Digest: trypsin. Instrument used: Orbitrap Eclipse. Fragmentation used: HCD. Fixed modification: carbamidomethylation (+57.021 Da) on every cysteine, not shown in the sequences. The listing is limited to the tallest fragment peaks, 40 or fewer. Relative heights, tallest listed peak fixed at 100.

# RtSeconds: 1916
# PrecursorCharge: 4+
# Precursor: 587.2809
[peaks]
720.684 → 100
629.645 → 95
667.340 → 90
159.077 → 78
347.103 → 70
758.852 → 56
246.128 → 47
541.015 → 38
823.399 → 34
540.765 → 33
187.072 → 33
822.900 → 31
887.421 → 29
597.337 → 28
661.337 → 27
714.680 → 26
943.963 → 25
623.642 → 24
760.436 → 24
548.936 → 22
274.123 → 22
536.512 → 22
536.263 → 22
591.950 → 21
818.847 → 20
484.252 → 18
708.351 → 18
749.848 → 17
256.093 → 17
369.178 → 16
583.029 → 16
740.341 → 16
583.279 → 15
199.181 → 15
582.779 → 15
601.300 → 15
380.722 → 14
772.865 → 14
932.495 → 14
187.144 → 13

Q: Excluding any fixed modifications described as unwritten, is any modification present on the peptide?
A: No modification to report.

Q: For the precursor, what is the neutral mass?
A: The expression (m/z − 1.00728) × 4 evaluates to 2345.094 Da.

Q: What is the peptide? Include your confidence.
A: DACIIEKGEEHCGHLIEAHK, high

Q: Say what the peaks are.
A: 484.252 = y4, 597.337 = y5, 601.300 = y10++, 758.852 = y13++, 822.900 = y14++, 548.936 = y14+++, 591.950 = y15+++, 943.963 = y16++, 629.645 = y16+++, 667.340 = y17+++, 720.684 = y18+++, 540.765 = y18++++, 187.072 = b2, 347.103 = b3, 818.847 = b14++, 749.848 = y13-H2O++, 159.077 = a2, 582.779 = prec-H2O++++, 583.029 = prec-NH3++++, 246.128 = int(CI-CO), 274.123 = int(CI), 541.015 = y18++++ M+1, 583.279 = prec-NH3++++ M+1, 823.399 = y14++ M+1